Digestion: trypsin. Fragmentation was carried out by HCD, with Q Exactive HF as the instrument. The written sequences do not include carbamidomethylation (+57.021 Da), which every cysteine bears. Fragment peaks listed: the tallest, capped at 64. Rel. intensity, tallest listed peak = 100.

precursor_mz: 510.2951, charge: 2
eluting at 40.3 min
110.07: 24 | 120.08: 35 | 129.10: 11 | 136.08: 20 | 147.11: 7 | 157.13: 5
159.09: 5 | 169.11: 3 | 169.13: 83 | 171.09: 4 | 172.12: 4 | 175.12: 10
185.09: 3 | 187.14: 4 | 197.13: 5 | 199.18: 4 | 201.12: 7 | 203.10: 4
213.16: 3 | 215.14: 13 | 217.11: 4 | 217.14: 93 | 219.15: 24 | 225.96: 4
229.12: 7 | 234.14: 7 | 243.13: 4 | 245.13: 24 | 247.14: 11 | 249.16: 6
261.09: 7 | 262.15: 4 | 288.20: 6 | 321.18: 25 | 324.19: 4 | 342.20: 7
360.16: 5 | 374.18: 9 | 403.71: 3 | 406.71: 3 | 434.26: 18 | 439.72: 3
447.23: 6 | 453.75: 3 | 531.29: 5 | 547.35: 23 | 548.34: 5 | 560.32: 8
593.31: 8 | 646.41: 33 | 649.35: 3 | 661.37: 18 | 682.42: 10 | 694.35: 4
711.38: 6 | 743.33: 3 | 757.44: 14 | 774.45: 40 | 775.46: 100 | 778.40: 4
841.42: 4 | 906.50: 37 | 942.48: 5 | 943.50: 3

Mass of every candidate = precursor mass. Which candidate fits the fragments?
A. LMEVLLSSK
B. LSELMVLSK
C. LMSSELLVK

Choice A (LMEVLLSSK). Matches (b and y ions) = 11 for A, 5 for B and 5 for C.

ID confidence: secure
Fragment matches: 147.11 y1 | 234.14 y2 | 321.18 y3 | 434.26 y4 | 547.35 y5 | 646.41 y6 | 775.46 y7 | 906.50 y8 | 453.75 y8^2 | 245.13 b2 | 374.18 b3 | 129.10 y1-H2O | 757.44 y7-H2O | 217.14 a2 | 201.12 internal LS | 213.16 internal VL | 229.12 internal EV | 261.09 internal ME | 324.19 internal EVL-H2O | 342.20 internal EVL | 360.16 internal MEV
Probable co-eluting peptide: FVLTLANSR, 2+, precursor 510.80. Ions: 175.12 y1 | 247.14 b2 | 262.15 y2 | 447.23 y4 | 560.32 y5 | 661.37 y6 | 774.45 y7